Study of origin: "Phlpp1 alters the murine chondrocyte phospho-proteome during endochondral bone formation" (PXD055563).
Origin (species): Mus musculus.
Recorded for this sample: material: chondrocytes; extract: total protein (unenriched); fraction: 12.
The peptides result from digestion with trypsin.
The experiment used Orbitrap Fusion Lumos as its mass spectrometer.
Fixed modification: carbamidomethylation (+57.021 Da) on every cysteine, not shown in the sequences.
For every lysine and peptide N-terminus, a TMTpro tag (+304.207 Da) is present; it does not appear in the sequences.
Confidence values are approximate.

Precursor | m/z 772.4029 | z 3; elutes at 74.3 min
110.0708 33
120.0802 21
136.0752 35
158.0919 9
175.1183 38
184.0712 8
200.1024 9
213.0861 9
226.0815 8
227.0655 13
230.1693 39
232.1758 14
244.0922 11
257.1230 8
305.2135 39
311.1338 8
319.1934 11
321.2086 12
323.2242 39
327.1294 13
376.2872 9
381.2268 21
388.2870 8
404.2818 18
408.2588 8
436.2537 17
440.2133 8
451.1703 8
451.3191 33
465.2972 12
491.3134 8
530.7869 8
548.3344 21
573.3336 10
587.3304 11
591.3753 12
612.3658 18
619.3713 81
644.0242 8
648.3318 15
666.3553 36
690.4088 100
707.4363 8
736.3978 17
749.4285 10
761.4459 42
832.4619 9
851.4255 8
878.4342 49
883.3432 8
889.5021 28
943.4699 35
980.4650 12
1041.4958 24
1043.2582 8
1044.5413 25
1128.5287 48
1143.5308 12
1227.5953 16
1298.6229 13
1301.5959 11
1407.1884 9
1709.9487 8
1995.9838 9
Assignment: VSGAAAQQAVSYPDNLTYR
ID confidence: secure
Other possibilities: none found
Mods: only the fixed ones | Elemental formula: C95[13C]7H160N26[15N]2O33 | Precursor error: -0.4 ppm | Intensity explained: 54% | Bonds covered: 14 of 18 | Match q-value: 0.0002 | Species: Mus musculus | Order not shown by the fragments: P13-D14, N15-Y18
Annotation: {"690.4088": "b5", "619.3713": "b4", "878.4342": "y7", "1128.5287": "y9", "761.4459": "b6", "305.2135": "cleaved tag", "175.1183": "y1", "666.3553": "y5", "136.0752": "immonium Y", "889.5021": "b7", "1041.4958": "y8", "548.3344": "b3", "404.2818": "b1", "1227.5953": "y10", "1298.6229": "y11", "327.1294": "int(PDN)", "591.3753": "a4", "213.0861": "int(PD)", "200.1024": "int(AQ)", "158.0919": "y1-NH3", "376.2872": "a1", "440.2133": "int(PDNL)", "491.3134": "b2", "257.1230": "int(QQ)"}